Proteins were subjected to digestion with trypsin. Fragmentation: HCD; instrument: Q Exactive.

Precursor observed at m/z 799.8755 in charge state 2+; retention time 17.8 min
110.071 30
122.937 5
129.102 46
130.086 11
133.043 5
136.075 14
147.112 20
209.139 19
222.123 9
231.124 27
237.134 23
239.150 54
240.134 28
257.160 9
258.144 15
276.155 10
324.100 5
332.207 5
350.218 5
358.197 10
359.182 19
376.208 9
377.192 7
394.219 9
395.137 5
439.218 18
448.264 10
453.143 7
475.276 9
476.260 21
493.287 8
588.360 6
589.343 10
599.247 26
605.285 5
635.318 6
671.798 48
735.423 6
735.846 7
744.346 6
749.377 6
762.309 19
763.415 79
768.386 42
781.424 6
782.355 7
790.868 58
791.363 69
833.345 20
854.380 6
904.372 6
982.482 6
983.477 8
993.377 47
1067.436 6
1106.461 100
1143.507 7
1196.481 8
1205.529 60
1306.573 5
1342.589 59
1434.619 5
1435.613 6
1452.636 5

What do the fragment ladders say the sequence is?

At charge 2+, a precursor m/z of 799.8755 gives a neutral mass of 1597.736 Da.

y series, read from the C-terminus, starting from water plus a proton (19.018):
y1 147.112: +128.094 = K
y2 276.155: +129.043 = E
y3 439.218: +163.063 = Y
y4 599.247: +160.029 = C(+57.02)
y5 762.309: +163.062 = Y
y6 833.345: +71.036 = A
y7 993.377: +160.032 = C(+57.02)
y8 1106.461: +113.084 = L/I
y9 1205.529: +99.068 = V
y10 1342.589: +137.060 = H
MH+ exceeds the last y ion by 256.15, corresponding to possibly K + Q

b ions in order from the N-terminus, measured from a proton (1.007):
b2 257.160: +256.153 = possibly K + Q
b3 394.219: +137.059 = H
b4 493.287: +99.068 = V
b 1452.636: +959.349 = unidentified residues
Taking water and the last b ion from MH+ leaves 128.10 = K

That gives [256.153 Da]HVLC(cam)AYC(cam)YEK; these steps do not settle the rest. Mass does not tell L from I, so L stands for either.

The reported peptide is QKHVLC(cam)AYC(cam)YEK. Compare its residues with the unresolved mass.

- QK: calculated 256.154, observed 256.153
The whole peptide comes to 1597.738 Da, against 1597.736 measured.

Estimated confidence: 99%
Explained peaks: y(8) (1106.461), p-NH3++ (791.363), y(9) (1205.529), y(10) (1342.589), p-H2O++ (790.868), b(2)-H2O (239.150), y(10)++ (671.798), y(7) (993.377), y(1)-H2O (129.102), immonium H (110.071), b(2)-NH3 (240.134), y(4) (599.247), internal-HV (237.134), b(4)-NH3 (476.260), y(1) (147.112), y(6) (833.345), y(5) (762.309), internal-HV-CO (209.139), y(3) (439.218), y(2)-H2O (258.144), immonium Y (136.075), y(1)-NH3 (130.086), b(5)-NH3 (589.343), y(2) (276.155), b(4)-H2O (475.276), b(3)-H2O (376.208), b(3) (394.219), b(2) (257.160), b(8)-NH3 (983.477), b(4) (493.287), y(11)++ (735.846), b(3)-NH3 (377.192), b(9)-NH3 (1143.507), internal-C(cam)YE (453.143), b(6)-NH3 (749.377), b(11)-NH3 (1435.613), b(5)-H2O (588.360), b(8)-H2O (982.482), internal-C(cam)AY (395.137), internal-HVL (350.218), b(10)-NH3 (1306.573), internal-YC(cam) (324.100), immonium C(cam) (133.043), b(11) (1452.636), b(11)-H2O (1434.619)